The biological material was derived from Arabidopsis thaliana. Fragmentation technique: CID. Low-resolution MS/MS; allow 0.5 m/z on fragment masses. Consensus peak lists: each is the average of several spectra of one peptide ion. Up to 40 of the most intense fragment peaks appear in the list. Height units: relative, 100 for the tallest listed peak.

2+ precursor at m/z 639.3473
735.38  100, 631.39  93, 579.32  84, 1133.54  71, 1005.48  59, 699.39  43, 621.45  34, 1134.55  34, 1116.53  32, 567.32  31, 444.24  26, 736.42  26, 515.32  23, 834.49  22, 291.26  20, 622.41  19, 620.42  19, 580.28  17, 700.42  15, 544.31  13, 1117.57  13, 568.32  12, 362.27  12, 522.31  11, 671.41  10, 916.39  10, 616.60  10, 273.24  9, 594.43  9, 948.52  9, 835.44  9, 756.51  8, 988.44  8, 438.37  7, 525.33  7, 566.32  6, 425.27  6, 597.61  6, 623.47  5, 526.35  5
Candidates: {"[iTRAQ4plex]-QGNVGVGC[Carbamidomethyl]AK[iTRAQ4plex]": "confident"}
PTMs: an iTRAQ 4-plex tag on the N-terminus, carbamidomethylation on C8 and an iTRAQ 4-plex tag on K10
Explained intensity: 55%
Bonds covered: 8 of 9
Source protein: Small ribosomal subunit protein uS5c (rps5, P93014)
Position in protein: 179-188
Species: Arabidopsis thaliana
Residues the ladder does not order: G5-V6
Identified fragments:
735.38  100 = y6, 631.39  93 = ?, 579.32  84 = y4, 1133.54  71 = ?, 1005.48  59 = y9, 699.39  43 = b6, 621.45  34 = ?, 1134.55  34 = ?, 1116.53  32 = ?, 567.32  31 = ?, 444.24  26 = b3, 736.42  26 = y6 M+1, 515.32  23 = a4, 834.49  22 = y7, 291.26  20 = y1, 622.41  19 = ?, 620.42  19 = ?, 580.28  17 = y4 M+1, 700.42  15 = b6 M+1, 544.31  13 = ?, 1117.57  13 = ?, 568.32  12 = ?, 362.27  12 = y2, 522.31  11 = y3, 671.41  10 = a6, 916.39  10 = b8, 616.60  10 = ?, 273.24  9 = b1 or y1-H2O, 594.43  9 = ?, 948.52  9 = y8, 835.44  9 = y7 M+1, 756.51  8 = b7, 988.44  8 = y9-NH3, 438.37  7 = ?, 525.33  7 = b4-H2O, 566.32  6 = ?, 425.27  6 = ?, 597.61  6 = ?, 623.47  5 = ?, 526.35  5 = ?